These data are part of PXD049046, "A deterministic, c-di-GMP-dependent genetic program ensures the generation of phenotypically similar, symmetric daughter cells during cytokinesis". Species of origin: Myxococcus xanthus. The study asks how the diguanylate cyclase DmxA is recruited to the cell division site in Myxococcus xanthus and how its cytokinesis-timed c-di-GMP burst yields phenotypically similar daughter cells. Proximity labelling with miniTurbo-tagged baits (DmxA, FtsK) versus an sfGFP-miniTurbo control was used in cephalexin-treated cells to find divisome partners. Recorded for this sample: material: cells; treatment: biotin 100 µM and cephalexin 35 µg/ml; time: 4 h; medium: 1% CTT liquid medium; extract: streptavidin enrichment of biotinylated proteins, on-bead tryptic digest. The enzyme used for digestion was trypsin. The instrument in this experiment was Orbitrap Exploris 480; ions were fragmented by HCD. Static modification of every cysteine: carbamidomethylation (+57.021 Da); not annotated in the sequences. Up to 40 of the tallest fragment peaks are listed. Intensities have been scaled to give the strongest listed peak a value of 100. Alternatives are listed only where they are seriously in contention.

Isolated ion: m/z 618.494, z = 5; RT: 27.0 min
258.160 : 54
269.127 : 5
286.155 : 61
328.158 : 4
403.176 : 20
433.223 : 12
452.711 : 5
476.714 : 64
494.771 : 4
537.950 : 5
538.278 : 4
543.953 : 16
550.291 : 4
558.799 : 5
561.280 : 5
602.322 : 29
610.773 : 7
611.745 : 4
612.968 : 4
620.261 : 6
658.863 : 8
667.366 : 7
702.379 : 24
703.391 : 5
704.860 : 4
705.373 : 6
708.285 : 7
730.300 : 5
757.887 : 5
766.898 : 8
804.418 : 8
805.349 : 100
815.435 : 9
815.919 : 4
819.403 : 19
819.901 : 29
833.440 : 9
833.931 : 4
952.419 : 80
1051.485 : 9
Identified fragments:
328.158	b3
494.771	y9^2+
543.953	y15^3+
550.291	y10-17^2+
558.799	y10^2+
602.322	y11^2+
611.745	b12-17^2+
620.261	b12^2+
658.863	y12^2+
667.366	y6
702.379	y13^2+
730.300	b14^2+
757.887	y14-18^2+
766.898	y14^2+
804.418	y7
815.435	y15^2+
Rank 1: NNVNCTAHAGEAYGPESISQAIHNLGAHR
Chance of being right: 90%
Mods: only the fixed ones
Chemical formula: C128H198N44O44S
Monoisotopic mass: 3087.4329 Da
Explained intensity: 22%
Cleavages seen: 11 of 28
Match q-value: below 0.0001
Precursor neutral mass: 3087.434 Da
Residues the ladder does not order: N1-V3, N4-A12, Y13-G14, A21-I22, N24-R29
Likely co-fragmented peptide: WVFPGMESER, charge 2, m/z 619.29; its peaks: b2 286.155, b3 433.223, y7 805.349, y8 952.419, y9 1051.485